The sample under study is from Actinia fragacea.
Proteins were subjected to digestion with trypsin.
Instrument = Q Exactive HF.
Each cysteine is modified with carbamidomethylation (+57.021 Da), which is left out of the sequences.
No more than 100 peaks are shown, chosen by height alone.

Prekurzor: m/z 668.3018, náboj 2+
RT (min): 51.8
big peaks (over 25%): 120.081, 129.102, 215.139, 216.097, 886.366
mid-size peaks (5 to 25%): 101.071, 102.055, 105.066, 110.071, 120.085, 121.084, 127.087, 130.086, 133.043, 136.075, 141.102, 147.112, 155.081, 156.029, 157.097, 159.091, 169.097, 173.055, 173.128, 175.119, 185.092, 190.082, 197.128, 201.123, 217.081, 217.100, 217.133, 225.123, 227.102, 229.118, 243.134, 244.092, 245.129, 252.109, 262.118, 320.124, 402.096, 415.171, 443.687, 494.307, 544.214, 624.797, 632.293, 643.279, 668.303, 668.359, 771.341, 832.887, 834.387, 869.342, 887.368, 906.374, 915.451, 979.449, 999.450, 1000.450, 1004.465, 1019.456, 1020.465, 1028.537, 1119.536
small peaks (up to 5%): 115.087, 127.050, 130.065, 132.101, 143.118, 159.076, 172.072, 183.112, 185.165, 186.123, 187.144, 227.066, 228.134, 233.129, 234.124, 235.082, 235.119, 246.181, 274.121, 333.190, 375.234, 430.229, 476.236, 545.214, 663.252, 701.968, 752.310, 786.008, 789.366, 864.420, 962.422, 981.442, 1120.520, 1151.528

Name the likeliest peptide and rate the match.
NHYEVQDLFNG
Posterior probability: 0.99
Not ruled out: -

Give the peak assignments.
190.082 y2, 252.109 b2, 415.171 b3, 544.214 b4, 643.279 b5, 771.341 b6, 886.366 b7, 443.687 b7^2+, 999.450 b8, 172.072 y2-H2O, 173.055 y2-NH3, 320.124 y3-NH3, 235.082 b2-NH3, 869.342 b7-NH3, 981.442 b8-H2O, 668.303 precursor^2+, 101.071 Imm-Q, 102.055 Imm-E, 110.071 Imm-H, 120.081 Imm-F, 136.075 Imm-Y, 121.084 Imm-F iso1, 545.214 b4 iso1, 887.368 b7 iso1, 1000.450 b8 iso1

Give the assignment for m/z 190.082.
m/z 190.082: y2, the last 2 residues (NG), charge 1+.